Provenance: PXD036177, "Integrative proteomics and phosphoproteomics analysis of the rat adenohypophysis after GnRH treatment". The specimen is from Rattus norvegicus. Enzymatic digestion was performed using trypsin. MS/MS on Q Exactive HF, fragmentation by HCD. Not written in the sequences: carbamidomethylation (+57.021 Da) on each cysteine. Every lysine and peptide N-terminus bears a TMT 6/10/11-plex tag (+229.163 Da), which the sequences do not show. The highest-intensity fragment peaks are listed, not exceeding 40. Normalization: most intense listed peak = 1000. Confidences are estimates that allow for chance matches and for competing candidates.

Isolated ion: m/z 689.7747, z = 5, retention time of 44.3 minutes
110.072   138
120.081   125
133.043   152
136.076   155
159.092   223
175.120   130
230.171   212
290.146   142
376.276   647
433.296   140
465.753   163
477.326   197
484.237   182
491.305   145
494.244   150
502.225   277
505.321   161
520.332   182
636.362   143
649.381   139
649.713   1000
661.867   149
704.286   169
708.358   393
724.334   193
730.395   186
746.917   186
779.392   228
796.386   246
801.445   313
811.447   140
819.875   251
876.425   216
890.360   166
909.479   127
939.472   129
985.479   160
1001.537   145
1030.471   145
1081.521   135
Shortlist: {"TQDGVALEIQPLNSQEGLDSEEKEK": 0.90}
Bond coverage: 7 of 24
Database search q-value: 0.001
Precursor neutral mass: 3443.837 Da
Fragment ions:
376.28: y1
801.45: b6
230.17: tag ion
746.92: y9(2+)
730.40: b5
505.32: y2
661.87: y7(2+)
811.45: y10(2+)